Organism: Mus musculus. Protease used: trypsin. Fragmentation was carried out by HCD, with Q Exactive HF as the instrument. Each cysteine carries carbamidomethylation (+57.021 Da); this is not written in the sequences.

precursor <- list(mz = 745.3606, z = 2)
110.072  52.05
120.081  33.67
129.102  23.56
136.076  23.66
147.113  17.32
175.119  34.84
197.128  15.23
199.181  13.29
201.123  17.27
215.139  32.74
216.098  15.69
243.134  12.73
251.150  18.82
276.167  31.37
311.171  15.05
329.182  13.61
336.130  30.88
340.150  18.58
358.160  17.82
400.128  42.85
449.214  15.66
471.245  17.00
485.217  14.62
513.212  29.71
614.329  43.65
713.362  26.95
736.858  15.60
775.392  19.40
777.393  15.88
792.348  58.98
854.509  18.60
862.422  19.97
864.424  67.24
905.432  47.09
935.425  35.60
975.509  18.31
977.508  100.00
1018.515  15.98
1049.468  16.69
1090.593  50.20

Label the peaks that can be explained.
{"y1 +R": 175.12, "y6": 777.39, "y7 +S": 864.42, "y8 +L": 977.51, "y9 +L": 1090.59, "y10^2 +H": 614.33, "b3 +DM[+15.9949]H": 400.13, "b4 +L": 513.21, "b3-64": 336.13, "b4-64": 449.21, "a4": 485.22, "precursor-64^2": 713.36, "int LS": 201.12, "int LE-28": 215.14, "int LE": 243.13, "int HL": 251.15, "imm H": 110.07}

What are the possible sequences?
DM[+15.9949]HLLSCLESLR, 99%

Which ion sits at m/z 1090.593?
Ion: y9. m/z: 1090.593. Corresponds to the last 9 residues (LLSCLESLR), charge 1+.

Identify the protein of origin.
Protein diaphanous homolog 1 (Diaph1, O08808), residues 149 to 160.

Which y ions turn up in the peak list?
y1, y6, y7, y8, y9 and y10.

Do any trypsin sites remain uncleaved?
Missed sites: 0.